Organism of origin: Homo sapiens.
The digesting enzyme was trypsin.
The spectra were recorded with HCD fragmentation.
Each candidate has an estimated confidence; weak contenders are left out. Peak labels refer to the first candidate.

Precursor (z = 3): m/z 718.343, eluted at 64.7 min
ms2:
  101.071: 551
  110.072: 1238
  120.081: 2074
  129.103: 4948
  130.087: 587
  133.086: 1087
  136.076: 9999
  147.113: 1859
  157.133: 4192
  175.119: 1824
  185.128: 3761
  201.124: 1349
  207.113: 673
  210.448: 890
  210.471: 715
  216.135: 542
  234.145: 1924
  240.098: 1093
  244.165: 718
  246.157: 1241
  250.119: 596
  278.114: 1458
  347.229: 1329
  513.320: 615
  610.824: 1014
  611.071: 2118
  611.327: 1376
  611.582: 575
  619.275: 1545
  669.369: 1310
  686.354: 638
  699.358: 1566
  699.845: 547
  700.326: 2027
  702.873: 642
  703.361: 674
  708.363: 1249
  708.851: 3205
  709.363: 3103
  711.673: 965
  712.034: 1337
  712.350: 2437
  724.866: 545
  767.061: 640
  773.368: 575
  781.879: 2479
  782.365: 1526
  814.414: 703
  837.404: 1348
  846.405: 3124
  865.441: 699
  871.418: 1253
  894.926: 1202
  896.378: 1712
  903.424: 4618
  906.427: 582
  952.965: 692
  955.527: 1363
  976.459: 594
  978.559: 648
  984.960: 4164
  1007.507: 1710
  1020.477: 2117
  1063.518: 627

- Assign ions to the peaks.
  {"y1 +K": 147.113, "y2 +S": 234.145, "y3 +L": 347.229, "y8": 955.527, "y12++": 724.866, "y13++ +N": 781.879, "y14++ +E": 846.405, "y15++ +N": 903.424, "y16++ +Y": 984.960, "y17++ +A": 1020.477, "b2 +LA": 185.128, "y1-H2O": 129.103, "y1-NH3": 130.087, "y2-H2O": 216.135, "y13-NH3++": 773.368, "y14-H2O++": 837.404, "a2": 157.133, "parent-H2O+++": 712.350, "internal LS": 201.124, "internal YN-CO": 250.119, "internal YN": 278.114, "Y immonium": 136.076}

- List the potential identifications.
  1. LAYNENDNTYYAM(ox)KVLSK | confident